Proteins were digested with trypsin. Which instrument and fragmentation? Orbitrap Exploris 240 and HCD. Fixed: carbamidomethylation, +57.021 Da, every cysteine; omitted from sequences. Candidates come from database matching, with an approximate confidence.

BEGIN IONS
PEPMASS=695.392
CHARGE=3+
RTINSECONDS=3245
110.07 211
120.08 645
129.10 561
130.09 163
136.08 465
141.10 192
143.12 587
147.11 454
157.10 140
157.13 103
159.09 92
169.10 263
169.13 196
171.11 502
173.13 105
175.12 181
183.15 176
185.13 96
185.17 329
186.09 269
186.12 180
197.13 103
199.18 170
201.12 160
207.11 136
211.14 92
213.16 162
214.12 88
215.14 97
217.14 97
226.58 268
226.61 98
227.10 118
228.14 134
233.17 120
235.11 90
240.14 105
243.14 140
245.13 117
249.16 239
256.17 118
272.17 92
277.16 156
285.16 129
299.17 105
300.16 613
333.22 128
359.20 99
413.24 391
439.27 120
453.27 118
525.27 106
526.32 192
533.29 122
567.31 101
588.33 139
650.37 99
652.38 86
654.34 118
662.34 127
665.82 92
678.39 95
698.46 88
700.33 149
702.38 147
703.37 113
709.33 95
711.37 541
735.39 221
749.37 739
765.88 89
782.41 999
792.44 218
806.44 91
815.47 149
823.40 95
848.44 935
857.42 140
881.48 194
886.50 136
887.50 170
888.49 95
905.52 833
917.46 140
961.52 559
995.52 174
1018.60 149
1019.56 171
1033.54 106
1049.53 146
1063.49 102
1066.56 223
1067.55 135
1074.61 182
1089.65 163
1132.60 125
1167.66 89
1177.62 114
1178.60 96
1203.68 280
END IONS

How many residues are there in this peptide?
Residues: 21.

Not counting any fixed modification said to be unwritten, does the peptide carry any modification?
Nope.

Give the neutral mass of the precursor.
2083.154 Da [(m/z − 1.00728) × 3].

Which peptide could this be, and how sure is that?
GVVLTHANLIANVAGSSFSVK
Confidence in the match: firm, 99%

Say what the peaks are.
y(1)+: 147.11
y(3)+: 333.22
y(5)+: 567.31
y(6)+: 654.34
y(7)+: 711.37
y(8)+: 782.41
y(9)+: 881.48
y(10)+: 995.52
y(11)+: 1066.56
b(2)+: 157.10
b(3)+: 256.17
b(7)+: 678.39
b(8)+: 792.44
b(9)+: 905.52
b(9)++: 453.27
b(10)+: 1018.60
b(11)+: 1089.65
b(12)+: 1203.68
y(1)-NH3+: 130.09
y(11)-NH3+: 1049.53
y(11)-NH3++: 525.27
b(9)-H2O+: 887.50
b(9)-NH3+: 888.49
a(2)+: 129.10
int. VAG: 228.14
int. ANV: 285.16
int. ANL: 299.17
imm H: 110.07
imm F: 120.08

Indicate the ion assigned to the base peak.
m/z 782.41 is labelled y(8)+, which refers to the last 8 residues (AGSSFSVK), charge 1+.

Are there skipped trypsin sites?
It has none.

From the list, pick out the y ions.
y1, y3, y5, y6, y7, y8, y9, y10 and y11.

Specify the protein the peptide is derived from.
Long chain acyl-CoA synthetase 6, peroxisomal (LACS6, Q8LPS1), residues 278 to 298; the same sequence is also encoded elsewhere (other genes: 1).